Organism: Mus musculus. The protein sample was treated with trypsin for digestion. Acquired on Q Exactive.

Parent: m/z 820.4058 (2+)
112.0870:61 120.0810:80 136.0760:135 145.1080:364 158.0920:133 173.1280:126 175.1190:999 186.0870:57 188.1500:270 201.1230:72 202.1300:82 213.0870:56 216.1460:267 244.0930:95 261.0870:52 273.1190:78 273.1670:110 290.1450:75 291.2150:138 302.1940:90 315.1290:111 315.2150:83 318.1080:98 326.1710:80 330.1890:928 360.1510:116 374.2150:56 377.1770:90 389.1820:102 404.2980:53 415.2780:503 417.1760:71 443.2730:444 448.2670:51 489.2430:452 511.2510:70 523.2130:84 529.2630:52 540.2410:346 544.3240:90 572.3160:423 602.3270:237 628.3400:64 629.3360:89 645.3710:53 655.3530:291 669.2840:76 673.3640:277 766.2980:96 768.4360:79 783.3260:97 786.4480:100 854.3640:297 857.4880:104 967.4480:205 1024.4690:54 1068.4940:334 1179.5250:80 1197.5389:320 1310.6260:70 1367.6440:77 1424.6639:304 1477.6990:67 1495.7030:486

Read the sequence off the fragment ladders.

The 2+ precursor ion, m/z 820.4058, has neutral mass 1638.797 Da.

The y ions, taken from the C-terminus, build up from water plus a proton (19.018):
y1 175.1190: +156.1012 = R
y2 290.1450: +115.0260 = D
y3 377.1770: +87.0320 = S
y4 540.2410: +163.0640 = Y
y5 669.2840: +129.0430 = E
y6 783.3260: +114.0420 = N
y7 854.3640: +71.0380 = A
y8 967.4480: +113.0840 = L/I
y9 1068.4940: +101.0460 = T
y10 1197.5389: +129.0449 = E
y11 1310.6260: +113.0871 = L/I
y12 1367.6440: +57.0180 = G
y13 1424.6639: +57.0199 = G
The gap from the last y ion to the whole peptide (MH+) is 215.14, which corresponds to A with the terminal +144.10

For the b series, read from the N-terminus and start from a proton (1.007):
b1 216.1460: +215.1387 = A with the terminal +144.10
b2 273.1670: +57.0210 = G
b3 330.1890: +57.0220 = G
b4 443.2730: +113.0840 = L/I
b5 572.3160: +129.0430 = E
b6 673.3640: +101.0480 = T
b7 786.4480: +113.0840 = L/I
b8 857.4880: +71.0400 = A

The peptide assignment is (+144.10)-AGGIETIANEYSDR, for which the calculated mass is 1638.797 Da. These steps cannot tell L from I.

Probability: 0.99
Peak annotations: 175.1190 y(1) | 330.1890 b(3) | 415.2780 a(4) | 443.2730 b(4) | 572.3160 b(5) | 145.1080 tag ion | 540.2410 y(4) | 1068.4940 y(9) | 1197.5389 y(10) | 1424.6639 y(13) | 854.3640 y(7) | 655.3530 b(6)-H2O | 673.3640 b(6) | 188.1500 a(1) | 216.1460 b(1) | 967.4480 y(8) | 136.0760 immonium Y | 158.0920 y(1)-NH3 | 360.1510 y(3)-NH3 | 315.1290 internal ANE | 273.1670 b(2) | 857.4880 b(8) | 786.4480 b(7) | 783.3260 y(6) | 766.2980 y(6)-NH3 | 244.0930 internal NE | 377.1770 y(3) | 544.3240 a(5) | 302.1940 a(3) | 523.2130 y(4)-NH3 | 1179.5250 y(10)-H2O | 768.4360 b(7)-H2O | 273.1190 y(2)-NH3 | 1367.6440 y(12) | 669.2840 y(5) | 290.1450 y(2) | 1310.6260 y(11) | 112.0870 immonium R-NH3 | 186.0870 internal AN | 645.3710 a(6)